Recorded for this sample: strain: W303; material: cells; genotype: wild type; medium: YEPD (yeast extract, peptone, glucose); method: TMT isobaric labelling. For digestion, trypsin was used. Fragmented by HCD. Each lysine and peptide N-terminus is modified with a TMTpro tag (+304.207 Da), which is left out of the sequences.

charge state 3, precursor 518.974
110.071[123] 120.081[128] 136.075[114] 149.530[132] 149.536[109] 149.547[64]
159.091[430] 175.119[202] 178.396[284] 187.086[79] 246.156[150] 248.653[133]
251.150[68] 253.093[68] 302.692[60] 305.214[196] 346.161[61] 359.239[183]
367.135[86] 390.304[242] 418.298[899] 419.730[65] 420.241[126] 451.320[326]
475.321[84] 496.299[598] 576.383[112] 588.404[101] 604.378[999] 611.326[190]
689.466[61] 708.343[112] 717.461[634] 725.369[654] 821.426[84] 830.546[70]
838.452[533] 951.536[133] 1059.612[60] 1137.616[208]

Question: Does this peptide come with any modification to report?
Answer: No, nothing to report.

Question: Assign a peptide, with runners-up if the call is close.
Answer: IWLLNDHIAR (0.99)

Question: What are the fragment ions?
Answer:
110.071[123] [imm. H] 120.081[128] [none] 136.075[114] [none] 149.530[132] [none] 149.536[109] [none] 149.547[64] [none]
159.091[430] [imm. W] 175.119[202] [y1] 178.396[284] [none] 187.086[79] [none] 246.156[150] [y2] 248.653[133] [y4++]
251.150[68] [internal HI] 253.093[68] [internal DH] 302.692[60] [none] 305.214[196] [whole tag] 346.161[61] [none] 359.239[183] [y3]
367.135[86] [internal NDH] 390.304[242] [a1] 418.298[899] [b1] 419.730[65] [y7++] 420.241[126] [none] 451.320[326] [none]
475.321[84] [none] 496.299[598] [y4] 576.383[112] [a2] 588.404[101] [none] 604.378[999] [b2] 611.326[190] [y5]
689.466[61] [a3] 708.343[112] [y6-NH3] 717.461[634] [b3] 725.369[654] [y6] 821.426[84] [y7-NH3] 830.546[70] [b4]
838.452[533] [y7] 951.536[133] [y8] 1059.612[60] [b6] 1137.616[208] [y9]